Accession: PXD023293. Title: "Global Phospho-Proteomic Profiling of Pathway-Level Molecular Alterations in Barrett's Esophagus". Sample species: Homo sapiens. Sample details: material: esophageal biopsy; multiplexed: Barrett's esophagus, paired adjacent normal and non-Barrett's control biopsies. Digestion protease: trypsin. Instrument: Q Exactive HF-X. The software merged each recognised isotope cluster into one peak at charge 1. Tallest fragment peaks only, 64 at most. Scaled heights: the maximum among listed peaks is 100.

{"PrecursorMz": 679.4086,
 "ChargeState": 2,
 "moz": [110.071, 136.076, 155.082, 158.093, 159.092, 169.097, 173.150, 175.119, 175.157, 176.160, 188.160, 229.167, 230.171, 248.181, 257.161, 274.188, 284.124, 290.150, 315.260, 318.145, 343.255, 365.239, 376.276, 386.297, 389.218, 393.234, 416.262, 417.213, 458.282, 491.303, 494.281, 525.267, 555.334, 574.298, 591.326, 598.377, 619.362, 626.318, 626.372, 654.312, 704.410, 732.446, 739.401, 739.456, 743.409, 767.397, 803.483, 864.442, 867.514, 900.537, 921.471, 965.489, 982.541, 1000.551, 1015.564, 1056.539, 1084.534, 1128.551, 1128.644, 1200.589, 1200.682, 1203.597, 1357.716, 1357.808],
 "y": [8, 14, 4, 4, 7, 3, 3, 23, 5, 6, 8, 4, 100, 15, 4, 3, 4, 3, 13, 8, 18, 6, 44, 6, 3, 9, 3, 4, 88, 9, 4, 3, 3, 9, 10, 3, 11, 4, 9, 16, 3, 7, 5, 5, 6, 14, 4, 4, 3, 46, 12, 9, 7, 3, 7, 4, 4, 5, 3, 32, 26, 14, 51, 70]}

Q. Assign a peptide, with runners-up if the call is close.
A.
* [+229.1629]-LDPALQDK[+229.1629] (almost certain, 99%)

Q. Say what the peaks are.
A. 230.17: tag ion | 284.12: internal DPA | 315.26: a1 | 343.26: b1 | 376.28: y1 | 458.28: b2 | 491.30: y2 | 525.27: internal PALQD | 555.33: b3 | 598.38: a4 | 619.36: y3 | 626.37: b4 | 732.45: y4 | 739.46: b5 | 803.48: y5 | 867.51: b6 | 900.54: y6 | 982.54: b7 | 1015.56: y7 | 1357.81: parent

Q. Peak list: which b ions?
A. b1, b2, b3, b4, b5, b6 and b7.